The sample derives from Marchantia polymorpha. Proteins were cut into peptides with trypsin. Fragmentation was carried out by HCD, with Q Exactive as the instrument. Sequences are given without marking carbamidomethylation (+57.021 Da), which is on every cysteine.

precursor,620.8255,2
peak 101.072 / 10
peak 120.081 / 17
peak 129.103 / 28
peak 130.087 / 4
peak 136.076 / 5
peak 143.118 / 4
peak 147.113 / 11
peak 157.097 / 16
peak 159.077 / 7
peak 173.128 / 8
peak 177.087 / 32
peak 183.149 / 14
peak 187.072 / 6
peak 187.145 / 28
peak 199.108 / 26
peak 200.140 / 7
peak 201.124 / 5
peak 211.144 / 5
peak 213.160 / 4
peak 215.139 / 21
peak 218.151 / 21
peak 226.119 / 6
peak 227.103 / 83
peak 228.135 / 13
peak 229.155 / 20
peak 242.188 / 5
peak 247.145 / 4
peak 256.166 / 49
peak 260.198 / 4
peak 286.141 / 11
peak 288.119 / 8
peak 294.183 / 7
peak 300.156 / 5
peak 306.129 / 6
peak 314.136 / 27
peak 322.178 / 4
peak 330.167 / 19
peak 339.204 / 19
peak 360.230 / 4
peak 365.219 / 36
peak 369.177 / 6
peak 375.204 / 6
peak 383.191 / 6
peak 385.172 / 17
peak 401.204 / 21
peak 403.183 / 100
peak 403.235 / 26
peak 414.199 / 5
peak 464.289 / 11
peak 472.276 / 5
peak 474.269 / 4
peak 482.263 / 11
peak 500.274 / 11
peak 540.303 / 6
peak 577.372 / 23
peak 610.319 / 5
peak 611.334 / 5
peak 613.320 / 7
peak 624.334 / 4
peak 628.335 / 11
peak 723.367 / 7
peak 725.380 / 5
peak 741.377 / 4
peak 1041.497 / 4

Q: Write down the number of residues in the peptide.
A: The peptide has 12 residues.

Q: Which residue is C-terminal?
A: Alanine (A)

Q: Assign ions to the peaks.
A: 177.087 [y2]; 306.129 [y3]; 403.183 [y4]; 613.320 [y6]; 741.377 [y7]; 215.139 [b2]; 330.167 [b3]; 401.204 [b4]; 500.274 [b5]; 628.335 [b6]; 725.380 [b7]; 159.077 [y2-H2O]; 288.119 [y3-H2O]; 385.172 [y4-H2O]; 723.367 [y7-H2O]; 383.191 [b4-H2O]; 482.263 [b5-H2O]; 610.319 [b6-H2O]; 187.145 [a2]; 472.276 [a5]; 286.141 [int DAV]; 300.156 [int LDA]; 314.136 [int PES]; 339.204 [int QPI]; 414.199 [int DAVQ]; 101.072 [imm. Q]

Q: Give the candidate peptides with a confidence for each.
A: TLDAVQPIPESA
Posterior probability: 99%

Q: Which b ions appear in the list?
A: b2, b3, b4, b5, b6 and b7.

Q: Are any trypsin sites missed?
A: No site was missed.

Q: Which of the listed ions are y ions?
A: y2, y3, y4, y6 and y7.

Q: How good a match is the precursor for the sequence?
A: Compared with the calculated m/z (620.8246), the error amounts to +1.4 ppm.